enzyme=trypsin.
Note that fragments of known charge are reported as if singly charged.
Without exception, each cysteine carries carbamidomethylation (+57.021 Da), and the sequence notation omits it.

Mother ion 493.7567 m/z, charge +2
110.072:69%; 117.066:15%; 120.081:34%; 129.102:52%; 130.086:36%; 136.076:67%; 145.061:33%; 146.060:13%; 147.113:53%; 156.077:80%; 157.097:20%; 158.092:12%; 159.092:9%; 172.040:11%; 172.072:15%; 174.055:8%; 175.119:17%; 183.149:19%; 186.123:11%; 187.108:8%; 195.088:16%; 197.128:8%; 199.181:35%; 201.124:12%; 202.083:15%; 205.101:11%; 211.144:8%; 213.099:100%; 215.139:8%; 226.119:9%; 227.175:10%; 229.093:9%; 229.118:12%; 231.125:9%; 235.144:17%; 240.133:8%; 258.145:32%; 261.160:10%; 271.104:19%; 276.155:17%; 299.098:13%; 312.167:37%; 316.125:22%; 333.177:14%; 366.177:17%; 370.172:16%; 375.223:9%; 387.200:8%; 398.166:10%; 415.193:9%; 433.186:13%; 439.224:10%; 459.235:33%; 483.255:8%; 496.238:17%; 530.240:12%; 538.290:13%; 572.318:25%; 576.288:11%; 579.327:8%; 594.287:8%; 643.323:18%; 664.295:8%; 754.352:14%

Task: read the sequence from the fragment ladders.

Neutral precursor mass: 985.499 Da, from m/z 493.7567 at charge 2+.

Series: y; read from: C-terminus; start: water plus a proton (19.018):
y1 156.077: +137.059 = H
y2 213.099: +57.022 = G
y3 312.167: +99.068 = V
y4 459.235: +147.068 = F
y5 572.318: +113.083 = L/I
Mass difference, last y ion to MH+: 414.19 = a gap that this step does not resolve

Start at 1.007 (a proton) and follow the b series from the N-terminus:
b2 145.061: +144.054 = tentatively G + S, order unknown
b3 202.083: +57.022 = G
b4 316.125: +114.042 = N
b5 415.193: +99.068 = V

Partial sequence: <144.054>GNVLFVGH. Each L may be isoleucine.

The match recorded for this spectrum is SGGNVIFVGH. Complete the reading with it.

144.054 = SG (calculated 144.053)
Its calculated mass is 985.498 Da, and the precursor gives 985.499.

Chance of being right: 0.99
Assignments: imm H at 110.072 | a2 at 117.066 | imm F at 120.081 | b2 at 145.061 | y1 at 156.077 | y2-H2O at 195.088 | b3 at 202.083 | y2 at 213.099 | int. GGN at 229.093 | b4-NH3 at 299.098 | y3 at 312.167 | b4 at 316.125 | a5 at 387.200 | b5-NH3 at 398.166 | b5 at 415.193 | y4 at 459.235 | y5 at 572.318